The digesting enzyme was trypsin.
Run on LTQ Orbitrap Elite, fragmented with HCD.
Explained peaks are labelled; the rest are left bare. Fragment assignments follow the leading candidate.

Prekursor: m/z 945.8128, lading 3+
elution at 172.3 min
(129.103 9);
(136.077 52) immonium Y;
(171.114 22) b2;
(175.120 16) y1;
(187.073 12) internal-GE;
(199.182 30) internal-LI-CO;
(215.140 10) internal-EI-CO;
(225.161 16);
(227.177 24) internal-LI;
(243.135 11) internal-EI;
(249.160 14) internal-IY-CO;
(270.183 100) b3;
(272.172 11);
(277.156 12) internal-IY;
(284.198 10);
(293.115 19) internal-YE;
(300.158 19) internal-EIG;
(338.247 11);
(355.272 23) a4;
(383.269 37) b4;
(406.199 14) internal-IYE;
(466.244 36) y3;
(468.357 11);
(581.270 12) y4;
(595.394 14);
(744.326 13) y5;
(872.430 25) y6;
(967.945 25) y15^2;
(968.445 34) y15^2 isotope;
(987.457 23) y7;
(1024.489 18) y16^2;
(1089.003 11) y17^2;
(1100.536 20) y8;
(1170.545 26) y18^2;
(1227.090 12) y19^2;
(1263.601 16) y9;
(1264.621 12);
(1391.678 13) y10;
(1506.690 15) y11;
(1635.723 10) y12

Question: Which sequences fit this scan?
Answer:
1) LGVLIYEIGELEDQYIDKYDQYR: confident, 99%

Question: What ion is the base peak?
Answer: The ion at m/z 270.183 is b3, corresponding to the first 3 residues (LGV), charge 1+.

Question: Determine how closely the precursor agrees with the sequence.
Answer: The m/z calculates to 945.8078, so the error is +5.3 ppm.

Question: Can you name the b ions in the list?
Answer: b2, b3 and b4.